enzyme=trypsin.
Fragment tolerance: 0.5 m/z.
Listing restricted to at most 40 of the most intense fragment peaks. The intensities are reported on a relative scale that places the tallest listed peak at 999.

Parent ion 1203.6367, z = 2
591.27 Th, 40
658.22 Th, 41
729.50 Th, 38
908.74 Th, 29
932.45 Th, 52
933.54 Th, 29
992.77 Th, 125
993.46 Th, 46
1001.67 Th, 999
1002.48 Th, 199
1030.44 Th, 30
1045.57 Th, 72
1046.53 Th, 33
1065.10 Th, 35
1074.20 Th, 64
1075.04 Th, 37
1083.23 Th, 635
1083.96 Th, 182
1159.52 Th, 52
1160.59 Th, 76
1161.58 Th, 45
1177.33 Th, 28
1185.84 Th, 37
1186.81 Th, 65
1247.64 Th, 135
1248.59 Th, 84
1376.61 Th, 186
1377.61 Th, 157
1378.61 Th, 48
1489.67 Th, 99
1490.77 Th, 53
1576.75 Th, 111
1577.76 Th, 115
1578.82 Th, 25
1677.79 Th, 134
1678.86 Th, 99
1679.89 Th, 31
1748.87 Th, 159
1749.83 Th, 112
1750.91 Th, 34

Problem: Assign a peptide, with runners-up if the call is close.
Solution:
  IQYPGVATSIESDINNLMTVLK, almost certain, 99%

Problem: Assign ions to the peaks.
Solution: y19++ at 1001.67; y20++ at 1083.23; y12 at 1376.61; y16 at 1748.87; y12 13C at 1377.61; y11 at 1247.64; y15 at 1677.79; y14 13C at 1577.76; y16 13C at 1749.83; y14 at 1576.75; y13 at 1489.67; y15 13C at 1678.86; y11 13C at 1248.59; y10 at 1160.59; y9 at 1045.57; y13 13C at 1490.77; y8 at 932.45; b11 at 1159.52; y10 13C at 1161.58; b6 at 658.22; y5 at 591.27; b7 at 729.50; y9 13C at 1046.53; b10 at 1030.44; y8 13C at 933.54

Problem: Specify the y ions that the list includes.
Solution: y5, y8, y9, y10, y11, y12, y13, y14, y15, y16, y19 and y20.

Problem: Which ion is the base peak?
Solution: m/z 1001.67 corresponds to y19++, i.e. the last 19 residues (PGVATSIESDINNLMTVLK), charge 2+.

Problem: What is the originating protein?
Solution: Chaperone activity of bc1 complex-like, mitochondrial (CGI_10013295, K1Q3G8), residues 676 to 697; the same sequence is also encoded elsewhere (other genes: 3).

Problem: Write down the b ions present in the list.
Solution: b6, b7, b10 and b11.